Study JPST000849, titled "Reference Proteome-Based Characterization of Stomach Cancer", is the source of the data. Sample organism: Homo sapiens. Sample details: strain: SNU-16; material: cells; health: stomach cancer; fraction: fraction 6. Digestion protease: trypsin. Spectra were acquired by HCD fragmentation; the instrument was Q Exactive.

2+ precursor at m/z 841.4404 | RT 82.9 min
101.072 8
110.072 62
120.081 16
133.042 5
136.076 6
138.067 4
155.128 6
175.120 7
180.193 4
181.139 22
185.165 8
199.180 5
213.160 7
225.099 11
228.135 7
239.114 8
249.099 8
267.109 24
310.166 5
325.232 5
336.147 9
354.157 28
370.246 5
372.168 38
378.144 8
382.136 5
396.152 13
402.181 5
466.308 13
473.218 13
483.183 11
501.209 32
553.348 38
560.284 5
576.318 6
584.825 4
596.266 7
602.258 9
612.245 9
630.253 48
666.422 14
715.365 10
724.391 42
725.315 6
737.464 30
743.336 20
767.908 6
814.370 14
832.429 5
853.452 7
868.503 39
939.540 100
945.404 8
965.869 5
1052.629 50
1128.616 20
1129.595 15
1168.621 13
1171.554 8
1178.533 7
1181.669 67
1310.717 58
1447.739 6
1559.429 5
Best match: FSHEEIAMATVTALR(+6.02)
Confidence in the match: near certain
Alternatives: none
Elemental formula: C67[13C]6H118N20O23S; Matched intensity: 76%; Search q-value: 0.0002; Source protein: Fructose-bisphosphate aldolase A (ALDOA, P04075); Measured neutral mass: 1680.866 Da
Assignments: 181.139 [y_1], 466.308 [y_4], 666.422 [y_6], 737.464 [y_7], 868.503 [y_8], 939.540 [y_9], 1052.629 [y_10], 1181.669 [y_11], 1310.717 [y_12], 724.391 [y_13^2], 767.908 [y_14^2], 372.168 [b_3], 501.209 [b_4], 630.253 [b_5], 743.336 [b_6], 814.370 [b_7], 945.404 [b_8], 473.218 [b_8^2], 354.157 [b_3-18], 612.245 [b_5-18], 725.315 [b_6-18], 602.258 [a_5], 832.429 [parent-18^2], 225.099 [int(SH)], 239.114 [int(HE-28)], 249.099 [int(HE-18)], 267.109 [int(HE)], 378.144 [int(HEE-18)], 396.152 [int(HEE)], 483.183 [int(SHEE)], 110.072 [immonium H], 120.081 [immonium F]